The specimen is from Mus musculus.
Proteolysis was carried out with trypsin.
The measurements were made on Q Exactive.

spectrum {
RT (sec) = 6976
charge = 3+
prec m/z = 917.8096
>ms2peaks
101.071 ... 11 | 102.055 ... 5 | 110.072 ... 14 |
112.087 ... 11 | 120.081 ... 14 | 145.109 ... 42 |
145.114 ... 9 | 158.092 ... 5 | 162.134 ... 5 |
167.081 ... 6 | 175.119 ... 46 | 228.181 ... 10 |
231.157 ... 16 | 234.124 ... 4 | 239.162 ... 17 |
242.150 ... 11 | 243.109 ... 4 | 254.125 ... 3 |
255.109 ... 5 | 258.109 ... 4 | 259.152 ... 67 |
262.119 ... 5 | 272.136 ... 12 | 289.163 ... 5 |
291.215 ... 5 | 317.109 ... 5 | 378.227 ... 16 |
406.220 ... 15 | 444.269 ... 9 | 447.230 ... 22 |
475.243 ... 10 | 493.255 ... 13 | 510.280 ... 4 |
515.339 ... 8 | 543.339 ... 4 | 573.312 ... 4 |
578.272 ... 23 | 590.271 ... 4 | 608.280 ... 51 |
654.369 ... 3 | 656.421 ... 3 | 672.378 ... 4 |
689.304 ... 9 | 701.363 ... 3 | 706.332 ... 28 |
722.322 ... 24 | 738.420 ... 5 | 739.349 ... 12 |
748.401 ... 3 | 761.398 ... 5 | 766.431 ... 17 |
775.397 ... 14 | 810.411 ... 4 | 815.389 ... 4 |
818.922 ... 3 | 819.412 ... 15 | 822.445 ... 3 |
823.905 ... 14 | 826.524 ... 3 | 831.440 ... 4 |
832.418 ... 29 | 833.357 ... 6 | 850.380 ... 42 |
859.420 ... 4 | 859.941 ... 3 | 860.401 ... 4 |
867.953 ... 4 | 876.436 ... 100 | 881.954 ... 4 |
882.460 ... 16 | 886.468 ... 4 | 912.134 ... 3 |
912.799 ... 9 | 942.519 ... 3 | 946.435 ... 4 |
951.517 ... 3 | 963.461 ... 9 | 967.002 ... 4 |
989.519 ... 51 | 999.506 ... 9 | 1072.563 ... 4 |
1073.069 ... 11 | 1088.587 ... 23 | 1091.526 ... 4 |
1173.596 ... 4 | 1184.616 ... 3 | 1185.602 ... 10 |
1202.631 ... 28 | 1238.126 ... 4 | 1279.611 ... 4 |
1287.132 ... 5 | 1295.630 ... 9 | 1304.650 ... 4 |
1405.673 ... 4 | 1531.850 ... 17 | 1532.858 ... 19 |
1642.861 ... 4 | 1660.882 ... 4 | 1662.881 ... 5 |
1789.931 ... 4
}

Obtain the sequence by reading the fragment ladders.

The precursor's neutral mass is 2750.407 Da, given m/z 917.8096 and charge 3+.

y ladder (C-terminus first), start = water + proton (19.018):
y1 175.119: +156.101 = R
y2 289.163: +114.044 = N
y4 447.230: +158.067 = maybe A + S, or G + T; order not shown
y5 578.272: +131.042 = M
y6 706.332: +128.060 = Q
y7 819.412: +113.080 = L/I
y8 876.436: +57.024 = G
y9 989.519: +113.083 = L/I
y10 1088.587: +99.068 = V
y11 1202.631: +114.044 = N
y13 1531.850: +329.219 = maybe G + K(+144.10); order not shown
y14 1660.882: +129.032 = E
Last y -> MH+ (whole peptide): 1090.53 = a gap (residues unknown)

b series read N-terminus first; origin at a proton (1.007):
b1 259.152: +258.145 = N with the terminal +144.10
b2 406.220: +147.068 = F
b3 493.255: +87.035 = S
b4 608.280: +115.025 = D
b5 722.322: +114.042 = N
b6 850.380: +128.058 = Q
b7 963.461: +113.081 = L/I
b8 1091.526: +128.065 = Q

The steps fix [iTRAQ4plex]-NFSDNQLQE[329.219 Da]NVLGLQM[158.067 Da]NR, where a mass stands for residues that they leave open. L is written for L/I.

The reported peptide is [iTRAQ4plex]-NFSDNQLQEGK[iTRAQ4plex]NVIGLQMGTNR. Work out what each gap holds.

329.219 Da is GK[iTRAQ4plex], whose residues add up to 329.218.
158.067 Da is GT, whose residues add up to 158.069.
Peptide mass: 2750.401 Da (calculated).

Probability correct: 0.99
Annotated peaks:
Q immonium 101.07
E immonium 102.06
R-NH3 immonium 112.09
F immonium 120.08
cleaved tag 145.11
y1-NH3 158.09
y1 175.12
a1 231.16
internal QL 242.15
internal NQ 243.11
internal QE 258.11
b1 259.15
y2-NH3 272.14
y2 289.16
internal SDN 317.11
a2 378.23
b2 406.22
internal GK[iTRAQ4plex]N 444.27
y4 447.23
b3-H2O 475.24
b3 493.26
internal GK[iTRAQ4plex]NV 543.34
internal EGK[iTRAQ4plex]N 573.31
y5 578.27
b4-H2O 590.27
b4 608.28
y6-NH3 689.30
y6 706.33
b5 722.32
y13 2+ 766.43
b11 2+ 775.40
y7 819.41
y14-NH3 2+ 822.45
b12-NH3 2+ 823.91
b12 2+ 832.42
b6-NH3 833.36
b6 850.38
y8 876.44
b13 2+ 881.95
y15-NH3 2+ 886.47
precursor-NH3 3+ 912.13
y16-H2O 2+ 942.52
b7-NH3 946.44
y16 2+ 951.52
b7 963.46
b15 2+ 967.00
y9 989.52
y18 2+ 1072.56
y10 1088.59
b8 1091.53
y20 2+ 1173.60
y11-H2O 1184.62
y11-NH3 1185.60
y11 1202.63
y21-H2O 2+ 1238.13
y13 1531.85
y13 M+1 1532.86
y14 1660.88